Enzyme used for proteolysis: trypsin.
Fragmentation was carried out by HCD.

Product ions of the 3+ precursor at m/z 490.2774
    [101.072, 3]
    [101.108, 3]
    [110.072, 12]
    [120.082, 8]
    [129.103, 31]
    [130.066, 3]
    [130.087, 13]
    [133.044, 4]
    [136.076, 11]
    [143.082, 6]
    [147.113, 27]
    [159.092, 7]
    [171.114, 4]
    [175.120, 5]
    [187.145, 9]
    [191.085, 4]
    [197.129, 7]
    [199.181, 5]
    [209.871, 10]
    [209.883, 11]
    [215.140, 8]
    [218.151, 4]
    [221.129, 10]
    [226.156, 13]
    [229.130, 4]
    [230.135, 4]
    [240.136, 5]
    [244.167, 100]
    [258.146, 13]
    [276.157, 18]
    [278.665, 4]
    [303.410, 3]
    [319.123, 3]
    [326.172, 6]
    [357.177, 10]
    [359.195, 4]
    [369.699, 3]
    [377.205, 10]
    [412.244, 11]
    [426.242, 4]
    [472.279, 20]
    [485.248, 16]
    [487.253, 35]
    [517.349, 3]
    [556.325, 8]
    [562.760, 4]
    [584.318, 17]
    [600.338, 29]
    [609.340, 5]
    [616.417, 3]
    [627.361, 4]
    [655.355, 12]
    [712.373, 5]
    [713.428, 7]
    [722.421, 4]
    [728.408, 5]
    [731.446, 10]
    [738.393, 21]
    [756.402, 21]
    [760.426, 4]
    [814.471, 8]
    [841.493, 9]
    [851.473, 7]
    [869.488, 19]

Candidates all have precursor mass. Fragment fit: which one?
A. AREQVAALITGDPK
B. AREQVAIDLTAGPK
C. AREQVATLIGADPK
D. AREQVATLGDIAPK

Result: C, AREQVATLIGADPK.

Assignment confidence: very high
Interpreted peaks: 101.072: Imm-Q, 101.108: Imm-K, 129.103: y1-18, 130.087: y1-17, 147.113: y1, 171.114: int. VA, 187.145: int. TL-28, 197.129: int. TL-18, 215.140: int. TL, 226.156: y2-18, 244.167: y2, 357.177: int. EQV, 359.195: y3, 369.699: b7-18^2, 426.242: b8-18^2, 485.248: b4, 487.253: y5, 556.325: a5, 584.318: b5, 600.338: y6, 627.361: a6, 655.355: b6, 713.428: y7, 728.408: a7, 738.393: b7-18, 756.402: b7, 814.471: y8, 841.493: a8, 851.473: b8-18, 869.488: b8